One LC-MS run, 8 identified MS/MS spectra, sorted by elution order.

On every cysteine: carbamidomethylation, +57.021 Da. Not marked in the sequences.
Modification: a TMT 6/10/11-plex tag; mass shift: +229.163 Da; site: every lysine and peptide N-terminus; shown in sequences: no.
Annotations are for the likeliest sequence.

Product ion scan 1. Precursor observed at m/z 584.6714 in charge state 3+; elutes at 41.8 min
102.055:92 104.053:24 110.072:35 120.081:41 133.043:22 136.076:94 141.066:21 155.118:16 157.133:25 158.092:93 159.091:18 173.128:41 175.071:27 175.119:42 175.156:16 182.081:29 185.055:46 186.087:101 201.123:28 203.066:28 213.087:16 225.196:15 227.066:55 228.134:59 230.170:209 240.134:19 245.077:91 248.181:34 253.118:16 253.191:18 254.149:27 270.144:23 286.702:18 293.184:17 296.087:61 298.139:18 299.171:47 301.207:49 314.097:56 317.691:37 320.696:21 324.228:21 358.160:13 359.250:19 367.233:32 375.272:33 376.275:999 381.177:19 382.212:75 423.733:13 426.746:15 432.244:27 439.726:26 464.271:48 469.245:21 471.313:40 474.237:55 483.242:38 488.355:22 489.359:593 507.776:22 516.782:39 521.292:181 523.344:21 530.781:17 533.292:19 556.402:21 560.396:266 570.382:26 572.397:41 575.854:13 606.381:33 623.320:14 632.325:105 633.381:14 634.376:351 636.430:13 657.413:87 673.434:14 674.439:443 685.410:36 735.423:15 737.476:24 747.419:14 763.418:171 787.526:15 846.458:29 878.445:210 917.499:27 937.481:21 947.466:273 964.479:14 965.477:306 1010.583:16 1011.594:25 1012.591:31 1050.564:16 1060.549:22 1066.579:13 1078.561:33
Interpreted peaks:
376.275  y1+ +K
489.359  y2+ +I
560.396  y3+ +A
674.439  y4+ +N
787.526  y5+ +I
301.207  b1+ +A
464.271  b2+ +Y
521.292  b3+ +G
634.376  b4+ +L
763.418  b5+ +E
878.445  b6+ +D
965.477  b7+ +S
1078.561  b8+ +I
359.250  y1-NH3+
657.413  y4-NH3+
947.466  b7-H2O+
1060.549  b8-H2O+
606.381  a4+
735.423  a5+
937.481  a7+
1050.564  a8+
158.092  internal NA-CO
173.128  internal SI-CO
175.071  internal DS-CO
185.055  internal DS-H2O
186.087  internal NA
201.123  internal SI
203.066  internal DS
227.066  internal ED-H2O
228.134  internal IN
245.077  internal ED
299.171  internal INA
358.160  internal LED
102.055  immonium E
136.076  immonium Y
230.170  tag ion
Likeliest peptide: AYGLEDSINAIK
Certainty: firm
PTMs: only the fixed ones
Observed mass: 1750.992 Da

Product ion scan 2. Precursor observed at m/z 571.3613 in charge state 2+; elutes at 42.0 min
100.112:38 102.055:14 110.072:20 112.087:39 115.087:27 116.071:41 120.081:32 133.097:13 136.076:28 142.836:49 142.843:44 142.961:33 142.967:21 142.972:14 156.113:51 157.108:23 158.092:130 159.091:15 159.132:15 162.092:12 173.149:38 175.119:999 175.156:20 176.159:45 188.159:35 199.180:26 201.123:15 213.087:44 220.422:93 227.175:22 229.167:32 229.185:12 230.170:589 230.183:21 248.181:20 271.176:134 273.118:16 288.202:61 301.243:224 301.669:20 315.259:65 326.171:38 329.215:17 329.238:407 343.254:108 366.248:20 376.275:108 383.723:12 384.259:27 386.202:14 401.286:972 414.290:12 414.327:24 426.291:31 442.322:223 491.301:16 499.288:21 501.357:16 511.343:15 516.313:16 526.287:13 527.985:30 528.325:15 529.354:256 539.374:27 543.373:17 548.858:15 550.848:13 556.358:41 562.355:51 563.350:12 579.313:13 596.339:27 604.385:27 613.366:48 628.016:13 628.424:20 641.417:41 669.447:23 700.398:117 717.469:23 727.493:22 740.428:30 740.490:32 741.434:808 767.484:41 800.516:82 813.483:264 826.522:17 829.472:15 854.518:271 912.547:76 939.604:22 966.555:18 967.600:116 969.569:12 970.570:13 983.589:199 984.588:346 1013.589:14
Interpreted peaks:
175.119  y1+ +R
288.202  y2+ +L
401.286  y3+ +L
516.313  y4+ +D
613.366  y5+ +P
700.398  y6+ +S
813.483  y7+ +L
329.238  b1+ +V
442.322  b2+ +L
529.354  b3+ +S
741.434  b5+ +PD
854.518  b6+ +L
967.600  b7+ +L
157.108  y1-H2O+
158.092  y1-NH3+
271.176  y2-NH3+
384.259  y3-NH3+
499.288  y4-NH3+
596.339  y5-NH3+
511.343  b3-H2O+
301.243  a1+
414.327  a2+
501.357  a3+
826.522  a6+
939.604  a7+
562.355  precursor-H2O++
199.180  internal LL-CO
201.123  internal LS
213.087  internal PD
227.175  internal LL
326.171  internal PDL
112.087  immonium R-NH3
230.170  tag ion
Likeliest peptide: VLSPDLLR
Certainty: firm
PTMs: only the fixed ones
Observed mass: 1140.708 Da

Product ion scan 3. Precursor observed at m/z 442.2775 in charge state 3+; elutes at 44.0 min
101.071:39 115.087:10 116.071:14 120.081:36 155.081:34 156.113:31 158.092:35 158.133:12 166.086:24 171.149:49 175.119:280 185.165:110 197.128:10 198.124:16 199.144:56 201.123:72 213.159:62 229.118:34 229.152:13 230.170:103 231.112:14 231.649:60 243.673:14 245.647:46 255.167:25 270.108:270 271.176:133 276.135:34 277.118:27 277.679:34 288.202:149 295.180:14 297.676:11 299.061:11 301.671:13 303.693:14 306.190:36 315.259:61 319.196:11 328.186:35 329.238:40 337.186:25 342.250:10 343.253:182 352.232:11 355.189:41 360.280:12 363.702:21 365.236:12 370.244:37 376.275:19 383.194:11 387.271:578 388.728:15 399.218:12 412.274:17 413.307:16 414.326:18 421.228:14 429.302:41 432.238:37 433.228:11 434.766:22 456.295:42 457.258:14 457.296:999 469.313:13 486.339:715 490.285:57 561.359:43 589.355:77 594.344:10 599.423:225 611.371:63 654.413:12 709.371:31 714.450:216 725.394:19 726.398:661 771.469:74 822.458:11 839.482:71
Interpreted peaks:
175.119  y1+ +R
288.202  y2+ +I
387.271  y3+ +V
486.339  y4+ +V
243.673  y4++
599.423  y5+ +I
714.450  y6+ +D
771.469  y7+ +G
434.766  y8++ +P
343.253  b1+ +I
457.296  b2+ +N
611.371  b4+ +PG
726.398  b5+ +D
839.482  b6+ +I
158.092  y1-NH3+
271.176  y2-NH3+
370.244  y3-NH3+
469.313  y4-NH3+
594.344  b4-NH3+
709.371  b5-NH3+
822.458  b6-NH3+
315.259  a1+
429.302  a2+
155.081  internal PG
171.149  internal VV-CO
185.165  internal IV-CO
199.144  internal VV
201.123  internal DI-CO
213.159  internal IV
229.118  internal DI
270.108  internal PGD
328.186  internal DIV
383.194  internal PGDI
230.170  tag ion
Likeliest peptide: INPGDIVVIR
Certainty: firm
PTMs: only the fixed ones
Observed mass: 1323.811 Da

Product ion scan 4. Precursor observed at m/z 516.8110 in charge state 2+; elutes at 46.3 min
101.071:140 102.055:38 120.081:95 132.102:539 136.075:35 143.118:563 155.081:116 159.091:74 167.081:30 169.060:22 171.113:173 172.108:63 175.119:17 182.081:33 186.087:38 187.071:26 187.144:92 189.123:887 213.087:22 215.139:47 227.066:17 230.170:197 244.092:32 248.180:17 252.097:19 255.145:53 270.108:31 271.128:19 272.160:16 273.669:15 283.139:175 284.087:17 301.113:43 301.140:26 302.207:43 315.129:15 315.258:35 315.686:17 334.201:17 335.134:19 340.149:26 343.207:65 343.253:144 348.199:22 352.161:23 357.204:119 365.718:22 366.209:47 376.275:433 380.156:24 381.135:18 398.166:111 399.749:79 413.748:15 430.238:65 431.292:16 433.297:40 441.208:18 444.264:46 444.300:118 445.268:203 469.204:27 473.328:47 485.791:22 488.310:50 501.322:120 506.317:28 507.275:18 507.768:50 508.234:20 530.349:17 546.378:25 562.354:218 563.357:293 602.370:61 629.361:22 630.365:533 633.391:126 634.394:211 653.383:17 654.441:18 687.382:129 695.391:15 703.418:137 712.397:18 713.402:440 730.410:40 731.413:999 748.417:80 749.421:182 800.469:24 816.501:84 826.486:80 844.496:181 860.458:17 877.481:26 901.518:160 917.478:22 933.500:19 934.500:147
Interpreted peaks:
132.102  y1+ +L
189.123  y2+ +G
302.207  y3+ +L
343.253  b1+ +L
444.300  b2+ +T
501.322  b3+ +G
630.365  b4+ +E
731.413  b5+ +T
844.496  b6+ +L
901.518  b7+ +G
171.113  y2-H2O+
713.402  b5-H2O+
826.486  b6-H2O+
315.258  a1+
473.328  a3+
602.370  a4+
703.418  a5+
816.501  a6+
169.060  internal GE-H2O
187.071  internal GE
187.144  internal TL-CO
215.139  internal TL
272.160  internal TLG
102.055  immonium E
230.170  tag ion
Likeliest peptide: LTGETLGL
Certainty: firm
PTMs: only the fixed ones
Observed mass: 1031.607 Da

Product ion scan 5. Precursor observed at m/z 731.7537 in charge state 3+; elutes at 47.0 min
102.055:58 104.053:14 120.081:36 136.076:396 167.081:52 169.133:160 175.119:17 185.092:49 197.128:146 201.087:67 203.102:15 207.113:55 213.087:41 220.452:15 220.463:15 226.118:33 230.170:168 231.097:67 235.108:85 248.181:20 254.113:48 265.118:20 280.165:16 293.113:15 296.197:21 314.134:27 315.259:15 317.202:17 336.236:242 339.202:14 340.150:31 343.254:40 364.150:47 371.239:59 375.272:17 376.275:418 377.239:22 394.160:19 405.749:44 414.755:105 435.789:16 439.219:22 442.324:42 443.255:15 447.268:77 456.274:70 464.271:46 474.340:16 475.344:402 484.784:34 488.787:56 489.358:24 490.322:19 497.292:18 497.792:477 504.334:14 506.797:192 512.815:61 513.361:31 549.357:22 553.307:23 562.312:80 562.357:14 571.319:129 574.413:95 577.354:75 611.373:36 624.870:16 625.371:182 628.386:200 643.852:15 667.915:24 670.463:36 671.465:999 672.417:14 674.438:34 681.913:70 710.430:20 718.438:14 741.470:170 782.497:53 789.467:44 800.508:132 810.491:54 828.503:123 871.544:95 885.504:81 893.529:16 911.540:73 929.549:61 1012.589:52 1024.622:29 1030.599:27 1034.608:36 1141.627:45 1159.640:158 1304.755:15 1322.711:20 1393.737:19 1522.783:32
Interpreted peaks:
376.275  y1+ +K
475.344  y2+ +V
574.413  y3+ +V
671.465  y4+ +P
336.236  y4++
800.508  y5+ +E
871.544  y6+ +A
1034.608  y7+ +Y
343.254  b1+ +I
442.324  b2+ +V
513.361  b3+ +A
628.386  b4+ +D
741.470  b5+ +L
828.503  b6+ +S
929.549  b7+ +T
1030.599  b8+ +T
1159.640  b9+ +E
1322.711  b10+ +Y
1393.737  b11+ +A
1522.783  b12+ +E
782.497  y5-H2O+
810.491  b6-H2O+
911.540  b7-H2O+
1012.589  b8-H2O+
1141.627  b9-H2O+
315.259  a1+
169.133  internal PV-CO
185.092  internal TT-H2O
197.128  internal PV
201.087  internal AE
203.102  internal TT
207.113  internal YA-CO
213.087  internal TE-H2O
231.097  internal TE
235.108  internal YA
265.118  internal EY-CO
293.113  internal EY
296.197  internal PVV
364.150  internal EYA
394.160  internal TEY
102.055  immonium E
136.076  immonium Y
230.170  tag ion
Likeliest peptide: IVADLSTTEYAEPVVK
Certainty: firm
PTMs: only the fixed ones
Observed mass: 2192.239 Da

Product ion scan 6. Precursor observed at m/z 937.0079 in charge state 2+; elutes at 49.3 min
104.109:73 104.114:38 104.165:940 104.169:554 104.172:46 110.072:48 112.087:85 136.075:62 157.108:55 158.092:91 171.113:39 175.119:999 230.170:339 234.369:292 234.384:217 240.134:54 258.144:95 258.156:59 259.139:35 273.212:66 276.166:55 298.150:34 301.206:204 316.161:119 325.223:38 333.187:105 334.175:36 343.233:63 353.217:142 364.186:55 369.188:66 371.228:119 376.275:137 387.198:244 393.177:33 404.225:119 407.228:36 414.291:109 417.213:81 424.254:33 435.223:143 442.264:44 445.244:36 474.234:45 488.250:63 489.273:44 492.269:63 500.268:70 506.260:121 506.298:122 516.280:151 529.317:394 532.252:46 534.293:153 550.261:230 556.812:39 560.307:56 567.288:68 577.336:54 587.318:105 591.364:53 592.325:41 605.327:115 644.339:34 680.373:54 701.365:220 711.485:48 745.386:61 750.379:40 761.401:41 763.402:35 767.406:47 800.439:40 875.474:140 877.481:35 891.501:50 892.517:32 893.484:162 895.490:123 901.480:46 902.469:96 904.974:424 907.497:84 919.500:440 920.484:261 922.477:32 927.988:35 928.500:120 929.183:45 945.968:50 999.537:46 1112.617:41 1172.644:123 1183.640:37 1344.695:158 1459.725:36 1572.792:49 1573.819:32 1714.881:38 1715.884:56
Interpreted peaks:
175.119  y1+ +R
761.401  y6+
1172.644  y10+
644.339  y11++ +D
1344.695  y12+ +G
1459.725  y13+ +D
1572.792  y14+ +L
301.206  b1+ +A
414.291  b2+ +L
529.317  b3+ +D
701.365  b5+ +GD
800.439  b6+ +V
928.500  b7+ +Q
999.537  b8+ +A
1112.617  b9+ +L
1183.640  b10+ +A
157.108  y1-H2O+
158.092  y1-NH3+
273.212  a1+
927.988  precursor-H2O++
112.087  immonium R-NH3
230.170  tag ion
Likeliest peptide: ALDGDVQALALCIER
Certainty: firm
PTMs: only the fixed ones
Observed mass: 1872.001 Da

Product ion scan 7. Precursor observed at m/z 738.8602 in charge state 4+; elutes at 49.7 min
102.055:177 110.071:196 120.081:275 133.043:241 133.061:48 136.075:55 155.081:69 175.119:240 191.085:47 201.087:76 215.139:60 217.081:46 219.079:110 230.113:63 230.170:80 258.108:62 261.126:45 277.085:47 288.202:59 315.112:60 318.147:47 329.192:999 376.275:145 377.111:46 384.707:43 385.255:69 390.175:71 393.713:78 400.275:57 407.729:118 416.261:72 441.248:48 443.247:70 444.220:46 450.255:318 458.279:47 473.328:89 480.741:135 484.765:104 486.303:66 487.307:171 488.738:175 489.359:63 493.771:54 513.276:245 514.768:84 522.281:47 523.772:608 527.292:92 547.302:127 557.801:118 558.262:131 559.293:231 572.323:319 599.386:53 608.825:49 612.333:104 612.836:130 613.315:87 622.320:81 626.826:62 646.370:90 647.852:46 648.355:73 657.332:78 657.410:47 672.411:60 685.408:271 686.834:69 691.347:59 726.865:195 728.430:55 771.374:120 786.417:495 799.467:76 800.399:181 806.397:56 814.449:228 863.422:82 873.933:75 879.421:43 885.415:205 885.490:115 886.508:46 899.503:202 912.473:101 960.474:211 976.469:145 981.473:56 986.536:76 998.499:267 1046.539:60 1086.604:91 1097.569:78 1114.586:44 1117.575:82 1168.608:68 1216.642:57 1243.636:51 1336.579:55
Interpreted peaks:
175.119  y1+ +R
288.202  y2+ +I
416.261  y3+ +Q
547.302  y4+ +M
646.370  y5+ +V
806.397  y6+ +C
863.422  y7+ +G
960.474  y8+ +P
480.741  y8++
1336.579  y11+ +TDC
458.279  b2+ +LD
572.323  b3+ +N
685.408  b4+ +I
814.449  b5+ +E
885.490  b6+ +A
986.536  b7+ +T
1114.586  b9+ +GA
1243.636  b10+ +E
1097.569  b9-NH3+
657.410  a4+
1086.604  a9+
102.055  immonium E
133.043  immonium C(cam)
230.170  tag ion
Likeliest peptide: LDNIEATGAEM(ox)IITDCPGCVMQIR
Certainty: firm
PTMs: oxidation on M11
Observed mass: 2951.412 Da
Probable co-eluting peptide: GISPSDIM(ox)AVLNNVNDPGR, charge 3, m/z 738.72; its peaks: y3+ 329.192, b2+ 400.275, y4+ 444.220, b3+ 487.307, y5+ 558.262, y6+ 657.332, y7+ 771.374, b6+ 786.417, y8+ 885.415, b7+ 899.503, y9+ 998.499, b8+ 1046.539, b9+ 1117.575, y11+ 1168.608, b10+ 1216.642

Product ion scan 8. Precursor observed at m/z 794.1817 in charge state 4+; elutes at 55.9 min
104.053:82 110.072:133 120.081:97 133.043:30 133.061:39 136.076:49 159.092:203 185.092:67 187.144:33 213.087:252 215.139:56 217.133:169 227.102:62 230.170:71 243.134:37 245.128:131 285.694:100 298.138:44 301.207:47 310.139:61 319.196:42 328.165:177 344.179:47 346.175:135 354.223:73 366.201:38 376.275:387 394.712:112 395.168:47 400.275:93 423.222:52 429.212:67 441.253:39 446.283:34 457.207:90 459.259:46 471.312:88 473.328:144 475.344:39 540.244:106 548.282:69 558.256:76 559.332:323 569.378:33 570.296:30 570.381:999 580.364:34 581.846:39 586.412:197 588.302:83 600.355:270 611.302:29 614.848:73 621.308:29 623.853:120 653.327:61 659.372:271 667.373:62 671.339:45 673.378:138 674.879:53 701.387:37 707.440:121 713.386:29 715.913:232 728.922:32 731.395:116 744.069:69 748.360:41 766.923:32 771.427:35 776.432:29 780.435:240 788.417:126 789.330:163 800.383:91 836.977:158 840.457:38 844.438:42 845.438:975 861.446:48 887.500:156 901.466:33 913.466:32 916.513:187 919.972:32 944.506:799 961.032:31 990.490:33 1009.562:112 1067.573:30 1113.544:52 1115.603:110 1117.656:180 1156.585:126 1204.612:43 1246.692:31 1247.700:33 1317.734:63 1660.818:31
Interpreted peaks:
376.275  y1+ +K
473.328  y2+ +P
570.381  y3+ +P
285.694  y3++
707.440  y4+ +H
354.223  y4++
446.283  y6++ +AL
1117.656  y8+ +PE
559.332  y8++
1246.692  y9+ +E
623.853  y9++
1317.734  y10+ +A
659.372  y10++
715.913  y11++ +L
780.435  y12++ +E
836.977  y13++ +L
887.500  y14++ +T
961.032  y15++ +F
1009.562  y16++ +P
673.378  y16+++
1115.603  y18++ +PD
744.069  y18+++
301.207  b1+ +A
400.275  b2+ +V
471.312  b3+ +A
600.355  b4+ +E
731.395  b5+ +M
788.417  b6+ +G
845.438  b7+ +G
944.506  b8+ +V
1156.585  b10+ +PD
614.848  y9-H2O++
771.427  y12-H2O++
713.386  b5-H2O+
916.513  a8+
185.092  internal PD-CO
187.144  internal TL-CO
213.087  internal PD
215.139  internal TL
217.133  internal PF-CO
227.102  internal EP
243.134  internal LE
245.128  internal PF
298.138  internal AEP
310.139  internal PDP
328.165  internal PFT-H2O
344.179  internal TLE
346.175  internal PFT
457.207  internal PDPF
459.259  internal PFTL
548.282  internal PEALH
558.256  internal PDPFT
588.302  internal PFTLE
671.339  internal PDPFTL
701.387  internal PFTLEL
104.053  immonium M
110.072  immonium H
120.081  immonium F
230.170  tag ion
1247.700  y9+ isotope
Likeliest peptide: AVAEMGGVPDPFTLELAEPEALHPPK
Certainty: firm
PTMs: only the fixed ones
Observed mass: 3172.698 Da

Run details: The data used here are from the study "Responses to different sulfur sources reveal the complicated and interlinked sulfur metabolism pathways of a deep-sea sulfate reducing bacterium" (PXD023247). The sample was taken from Oceanidesulfovibrio marinus. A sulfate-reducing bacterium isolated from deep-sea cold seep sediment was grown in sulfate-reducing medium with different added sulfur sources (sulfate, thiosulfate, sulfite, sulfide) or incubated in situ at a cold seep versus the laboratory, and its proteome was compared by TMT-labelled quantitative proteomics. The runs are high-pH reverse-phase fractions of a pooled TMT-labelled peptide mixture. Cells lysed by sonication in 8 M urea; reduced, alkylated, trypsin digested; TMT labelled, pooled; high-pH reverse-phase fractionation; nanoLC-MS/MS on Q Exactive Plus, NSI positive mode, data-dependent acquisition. Sample details: run type: fraction series; strain: CS1; material: cells. Enzyme: trypsin. The mass spectrometer used was Q Exactive Plus, with HCD as the fragmentation method.